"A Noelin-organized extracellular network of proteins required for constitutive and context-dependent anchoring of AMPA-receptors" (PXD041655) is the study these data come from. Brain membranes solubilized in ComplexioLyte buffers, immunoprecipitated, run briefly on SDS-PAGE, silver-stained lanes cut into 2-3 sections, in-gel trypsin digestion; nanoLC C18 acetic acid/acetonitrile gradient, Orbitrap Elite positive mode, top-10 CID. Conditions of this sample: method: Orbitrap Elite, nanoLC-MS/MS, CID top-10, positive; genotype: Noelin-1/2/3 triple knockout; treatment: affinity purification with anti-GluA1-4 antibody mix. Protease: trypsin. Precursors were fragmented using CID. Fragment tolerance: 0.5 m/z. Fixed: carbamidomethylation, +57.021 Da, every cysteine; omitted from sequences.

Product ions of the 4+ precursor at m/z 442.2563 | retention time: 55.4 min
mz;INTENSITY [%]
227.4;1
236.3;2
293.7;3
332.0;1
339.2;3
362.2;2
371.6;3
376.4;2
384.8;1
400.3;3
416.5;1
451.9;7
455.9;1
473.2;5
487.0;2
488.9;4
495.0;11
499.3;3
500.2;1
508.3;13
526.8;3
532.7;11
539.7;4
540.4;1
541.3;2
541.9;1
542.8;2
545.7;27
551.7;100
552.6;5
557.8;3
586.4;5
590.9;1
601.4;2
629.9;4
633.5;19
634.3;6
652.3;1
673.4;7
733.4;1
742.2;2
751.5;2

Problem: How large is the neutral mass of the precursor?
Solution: 1764.996 Da. Working: subtract the proton mass 1.00728 from the m/z, then multiply by 4.

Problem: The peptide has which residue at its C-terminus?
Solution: Lysine, K.

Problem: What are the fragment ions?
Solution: 473.2 -> y4, 586.4 -> y5, 293.7 -> y5++, 451.9 -> y8++, 557.8 -> y10++, 629.9 -> y12++, 673.4 -> y13++, 495.0 -> y14+++, 551.7 -> y16+++, 751.5 -> b8, 545.7 -> y16-H2O+++, 634.3 -> b7-H2O, 508.3 -> b5 or y9++, 532.7 -> y15+++ or b11-H2O++

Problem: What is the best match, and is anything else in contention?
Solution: IGIHSGSVLCGVLGLRK
Conf.: very strong, 99%
Runners-up: none in contention

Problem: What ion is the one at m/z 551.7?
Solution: Identity of m/z 551.7: y16+++ - the last 16 residues (GIHSGSVLCGVLGLRK), charge 3+.

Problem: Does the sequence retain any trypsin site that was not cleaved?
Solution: 1 found, after R16.